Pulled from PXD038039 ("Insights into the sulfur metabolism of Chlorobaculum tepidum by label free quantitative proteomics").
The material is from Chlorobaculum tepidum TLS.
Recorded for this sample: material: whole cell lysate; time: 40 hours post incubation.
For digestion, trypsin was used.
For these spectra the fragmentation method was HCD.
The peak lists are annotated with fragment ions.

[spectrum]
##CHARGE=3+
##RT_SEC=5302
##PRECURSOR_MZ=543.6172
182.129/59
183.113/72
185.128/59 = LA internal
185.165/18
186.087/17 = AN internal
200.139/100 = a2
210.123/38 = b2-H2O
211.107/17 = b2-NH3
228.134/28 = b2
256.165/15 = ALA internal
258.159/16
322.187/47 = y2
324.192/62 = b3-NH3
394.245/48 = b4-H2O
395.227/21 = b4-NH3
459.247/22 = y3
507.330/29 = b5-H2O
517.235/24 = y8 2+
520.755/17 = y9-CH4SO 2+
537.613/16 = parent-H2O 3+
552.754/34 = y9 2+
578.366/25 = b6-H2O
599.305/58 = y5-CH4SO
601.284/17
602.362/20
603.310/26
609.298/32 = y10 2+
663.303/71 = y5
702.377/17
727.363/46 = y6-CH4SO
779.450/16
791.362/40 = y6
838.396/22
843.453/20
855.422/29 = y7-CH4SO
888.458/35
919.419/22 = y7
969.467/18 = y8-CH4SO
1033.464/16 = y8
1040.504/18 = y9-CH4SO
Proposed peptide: QVLALANQQGM(ox)HFR
Estimated probability: 0.99
Modified residues: oxidation on M11
Chemical formula: C70H113N23O20S
Matched intensity: 74%
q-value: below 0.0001
Protein's organism: Chlorobaculum tepidum
Order taken from the database: Q1-V2, L3-A4, G10-M11, F13-R14